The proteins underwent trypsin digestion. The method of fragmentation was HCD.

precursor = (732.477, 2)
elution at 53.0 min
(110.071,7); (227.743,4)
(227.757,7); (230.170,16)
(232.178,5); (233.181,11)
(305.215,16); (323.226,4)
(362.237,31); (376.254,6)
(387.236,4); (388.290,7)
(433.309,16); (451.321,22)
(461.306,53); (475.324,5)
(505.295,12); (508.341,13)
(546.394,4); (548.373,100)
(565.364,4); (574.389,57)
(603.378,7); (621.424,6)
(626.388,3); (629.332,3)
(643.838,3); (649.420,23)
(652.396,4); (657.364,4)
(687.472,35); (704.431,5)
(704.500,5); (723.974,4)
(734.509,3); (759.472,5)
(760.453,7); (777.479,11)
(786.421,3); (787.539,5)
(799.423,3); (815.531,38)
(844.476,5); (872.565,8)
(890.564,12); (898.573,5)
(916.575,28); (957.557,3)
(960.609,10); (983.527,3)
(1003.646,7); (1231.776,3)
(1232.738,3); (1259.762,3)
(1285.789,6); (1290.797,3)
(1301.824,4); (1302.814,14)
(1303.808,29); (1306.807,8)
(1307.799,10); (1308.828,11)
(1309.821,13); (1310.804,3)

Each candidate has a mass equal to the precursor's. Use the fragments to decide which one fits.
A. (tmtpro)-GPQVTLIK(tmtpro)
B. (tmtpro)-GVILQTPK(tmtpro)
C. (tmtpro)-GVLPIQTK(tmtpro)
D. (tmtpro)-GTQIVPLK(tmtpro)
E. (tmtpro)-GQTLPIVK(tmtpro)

(B)
For the b and y ions, the match counts are 2 for A, 12 for B, 6 for C, 3 for D and 3 for E.

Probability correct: 0.99
Assigned peaks: 451.32 [y1], 548.37 [y2], 649.42 [y3], 777.48 [y4], 890.56 [y5], 1003.65 [y6], 362.24 [b1], 461.31 [b2], 574.39 [b3], 687.47 [b4], 815.53 [b5], 916.58 [b6], 759.47 [y4-H2O], 760.45 [y4-NH3], 898.57 [b6-H2O], 433.31 [a2], 546.39 [a3], 787.54 [a5], 305.22 [tag ion]